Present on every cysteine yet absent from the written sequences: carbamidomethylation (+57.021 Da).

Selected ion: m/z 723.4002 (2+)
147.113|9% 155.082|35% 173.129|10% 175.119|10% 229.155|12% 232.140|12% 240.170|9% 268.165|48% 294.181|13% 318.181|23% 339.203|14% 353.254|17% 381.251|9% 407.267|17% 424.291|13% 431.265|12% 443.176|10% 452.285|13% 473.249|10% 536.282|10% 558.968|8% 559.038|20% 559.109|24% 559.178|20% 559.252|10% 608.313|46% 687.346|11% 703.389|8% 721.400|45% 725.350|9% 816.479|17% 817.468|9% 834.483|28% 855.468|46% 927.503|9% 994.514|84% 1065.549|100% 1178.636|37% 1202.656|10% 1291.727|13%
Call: GPLLACIIGTQFR
Conf.: 99%
Next best: none found
Modified residues: only the fixed ones | Elemental formula: C65H108N18O17S | Precursor mass error: -0.1 ppm | Cleavages seen: 8 of 12 | Protein's organism: Homo sapiens | Observed mass: 1444.786 Da | Stretches of unproven order: G1-P2, G9-F12
Interpreted peaks: 175.119 y1, 608.313 y5, 721.400 y6, 834.483 y7, 994.514 y8, 1065.549 y9, 1178.636 y10, 1291.727 y11, 155.082 b2, 268.165 b3, 381.251 b4, 452.285 b5, 703.389 y6-H2O, 816.479 y7-H2O, 240.170 a3, 353.254 a4, 424.291 a5

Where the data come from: Species sampled: Homo sapiens. Recorded for this sample: strain: NB4; material: cells; medium: RPMI-1640; method: label-free nanoLC-MS/MS, Q Exactive, Top10 HCD. Dissociation method: HCD.